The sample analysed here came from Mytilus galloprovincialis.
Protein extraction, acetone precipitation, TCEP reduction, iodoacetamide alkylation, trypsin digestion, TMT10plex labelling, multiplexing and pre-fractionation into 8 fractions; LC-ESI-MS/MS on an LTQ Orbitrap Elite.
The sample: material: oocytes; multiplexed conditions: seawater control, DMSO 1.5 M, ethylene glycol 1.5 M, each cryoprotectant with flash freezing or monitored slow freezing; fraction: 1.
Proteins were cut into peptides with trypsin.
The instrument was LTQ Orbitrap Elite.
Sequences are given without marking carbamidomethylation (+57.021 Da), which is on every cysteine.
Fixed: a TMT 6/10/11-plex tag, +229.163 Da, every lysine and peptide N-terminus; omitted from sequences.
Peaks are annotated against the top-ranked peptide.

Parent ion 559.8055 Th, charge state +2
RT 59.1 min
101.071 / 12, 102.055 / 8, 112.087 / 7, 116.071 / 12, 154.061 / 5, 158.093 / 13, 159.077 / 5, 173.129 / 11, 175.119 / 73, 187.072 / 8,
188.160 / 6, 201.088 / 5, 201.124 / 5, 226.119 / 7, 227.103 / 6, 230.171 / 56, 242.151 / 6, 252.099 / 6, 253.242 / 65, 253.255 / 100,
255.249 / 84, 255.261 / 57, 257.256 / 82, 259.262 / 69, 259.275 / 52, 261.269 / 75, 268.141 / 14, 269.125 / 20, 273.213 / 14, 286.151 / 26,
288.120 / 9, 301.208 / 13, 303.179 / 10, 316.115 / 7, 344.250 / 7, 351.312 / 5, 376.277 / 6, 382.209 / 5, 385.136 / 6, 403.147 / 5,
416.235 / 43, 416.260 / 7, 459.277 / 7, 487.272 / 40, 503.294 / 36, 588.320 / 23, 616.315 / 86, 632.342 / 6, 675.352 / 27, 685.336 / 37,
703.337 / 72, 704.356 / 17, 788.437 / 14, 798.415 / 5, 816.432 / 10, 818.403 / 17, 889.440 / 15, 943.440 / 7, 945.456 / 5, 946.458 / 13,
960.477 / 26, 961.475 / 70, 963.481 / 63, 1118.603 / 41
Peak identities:
  175.119 y1
  303.179 y2
  416.260 y3
  503.294 y4
  632.342 y5
  818.403 y7
  301.208 b1
  416.235 b2
  487.272 b3
  616.315 b4
  816.432 b6
  158.093 y1-17
  286.151 y2-17
  685.336 b5-18
  798.415 b6-18
  273.213 a1
  459.277 a3
  588.320 a4
  788.437 a6
  1118.603 precursor
  288.120 int(AES)
  316.115 int(DAE)
  403.147 int(DAES)
  101.071 imm(Q)
  102.055 imm(E)
  112.087 imm(R-17)
  230.171 tag ion
Rank 1: ADAESLQR (near certain)
Mods: only the fixed ones; Matched intensity: 38%; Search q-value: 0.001; Protein match: threonine--tRNA ligase (MGAL_10B042601, A0A8B6C556); Position in protein: 295-302; Organism: Mytilus galloprovincialis; Precursor neutral mass: 1117.596 Da; Order taken from the database: none